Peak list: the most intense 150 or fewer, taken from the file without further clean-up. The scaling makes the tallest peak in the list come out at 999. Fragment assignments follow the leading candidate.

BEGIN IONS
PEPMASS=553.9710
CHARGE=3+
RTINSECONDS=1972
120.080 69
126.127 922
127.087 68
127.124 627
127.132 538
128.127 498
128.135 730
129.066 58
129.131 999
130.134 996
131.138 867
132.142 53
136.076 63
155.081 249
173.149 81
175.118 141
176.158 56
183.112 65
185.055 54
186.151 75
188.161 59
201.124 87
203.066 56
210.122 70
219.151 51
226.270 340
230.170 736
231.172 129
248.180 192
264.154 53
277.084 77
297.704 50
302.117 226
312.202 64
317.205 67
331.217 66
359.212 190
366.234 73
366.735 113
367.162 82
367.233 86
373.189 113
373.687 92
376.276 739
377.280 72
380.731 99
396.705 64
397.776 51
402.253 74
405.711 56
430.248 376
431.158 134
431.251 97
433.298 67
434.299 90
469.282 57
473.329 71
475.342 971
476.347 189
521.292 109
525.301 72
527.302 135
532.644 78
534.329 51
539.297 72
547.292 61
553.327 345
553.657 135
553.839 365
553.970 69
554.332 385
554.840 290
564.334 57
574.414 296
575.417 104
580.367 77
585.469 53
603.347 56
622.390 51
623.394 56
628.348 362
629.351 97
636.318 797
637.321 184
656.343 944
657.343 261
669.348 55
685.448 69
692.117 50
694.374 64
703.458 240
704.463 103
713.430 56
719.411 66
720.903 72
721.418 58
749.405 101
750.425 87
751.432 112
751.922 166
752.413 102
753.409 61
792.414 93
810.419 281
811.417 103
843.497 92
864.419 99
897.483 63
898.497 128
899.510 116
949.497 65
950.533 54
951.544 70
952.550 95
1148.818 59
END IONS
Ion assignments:
m/z 126.127: tag reporter
m/z 127.124: tag reporter
m/z 127.132: tag reporter
m/z 128.127: tag reporter
m/z 128.135: tag reporter
m/z 129.131: tag reporter
m/z 130.134: tag reporter
m/z 131.138: tag reporter
m/z 132.142: tag reporter M+1
m/z 230.170: whole tag
m/z 231.172: whole tag M+1
m/z 302.117: PGM(ox) internal
m/z 331.217: a1
m/z 359.212: b1
m/z 376.276: y1
m/z 377.280: y1 M+1
m/z 402.253: a2
m/z 430.248: b2
m/z 431.158: EPGM(ox) internal
m/z 431.251: b2 M+1
m/z 475.342: y2
m/z 476.347: y2 M+1
m/z 527.302: b3
m/z 553.970: precursor 3+
m/z 574.414: y3
m/z 575.417: y3 M+1
m/z 628.348: a4
m/z 629.351: a4 M+1
m/z 656.343: b4
m/z 657.343: b4 M+1
m/z 685.448: y4-H2O
m/z 703.458: y4
m/z 704.463: y4 M+1
m/z 792.414: b6-H2O
m/z 810.419: b6
m/z 811.417: b6 M+1
What it could be:
  (tmt)-EAPEPGM(ox)EVVK(tmt) (99%)
Molecular formula: C67[13C]8H124N14[15N]2O23S | Theoretical neutral mass: 1658.8955 Da | Organism: Homo sapiens | Stretches of unproven order: P5-G6

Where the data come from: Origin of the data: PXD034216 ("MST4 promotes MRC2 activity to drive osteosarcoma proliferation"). Source species: Homo sapiens. Sample conditions: strain: SaOS-2; material: osteosarcoma cells; tmt mix: MST4 overexpression and empty vector control, three replicates each. The protein sample was treated with trypsin for digestion. Tandem mass spectra were obtained on Orbitrap Fusion by means of HCD fragmentation.